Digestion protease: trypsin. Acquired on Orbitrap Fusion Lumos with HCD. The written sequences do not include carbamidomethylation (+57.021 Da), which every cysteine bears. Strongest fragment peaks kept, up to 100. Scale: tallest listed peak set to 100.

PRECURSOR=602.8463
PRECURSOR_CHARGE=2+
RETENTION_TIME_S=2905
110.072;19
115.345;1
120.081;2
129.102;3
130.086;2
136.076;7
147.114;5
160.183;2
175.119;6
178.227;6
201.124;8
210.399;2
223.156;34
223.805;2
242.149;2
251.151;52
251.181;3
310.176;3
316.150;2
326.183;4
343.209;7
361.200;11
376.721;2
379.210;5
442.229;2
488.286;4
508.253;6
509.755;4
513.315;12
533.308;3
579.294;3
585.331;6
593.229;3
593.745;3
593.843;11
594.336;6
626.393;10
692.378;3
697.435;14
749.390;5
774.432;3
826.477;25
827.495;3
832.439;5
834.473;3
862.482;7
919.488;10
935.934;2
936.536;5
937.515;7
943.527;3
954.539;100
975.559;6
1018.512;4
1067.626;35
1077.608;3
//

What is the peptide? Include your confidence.
  HLQEALGLPAR 99%

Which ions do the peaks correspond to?
110.07 immonium H | 175.12 y1 | 223.16 a2 | 242.15 int. LQ | 251.15 b2 | 326.18 y3-17 | 343.21 y3 | 361.20 b3-18 | 379.21 b3 | 442.23 int. LQEA | 508.25 b4 | 513.32 y5 | 579.29 b5 | 593.84 p-18(2+) | 594.34 p-17(2+) | 626.39 y6 | 692.38 b6 | 697.44 y7 | 749.39 b7 | 826.48 y8 | 862.48 b8 | 936.54 y9-18 | 937.52 y9-17 | 954.54 y9 | 1067.63 y10

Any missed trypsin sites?
No missed cleavages.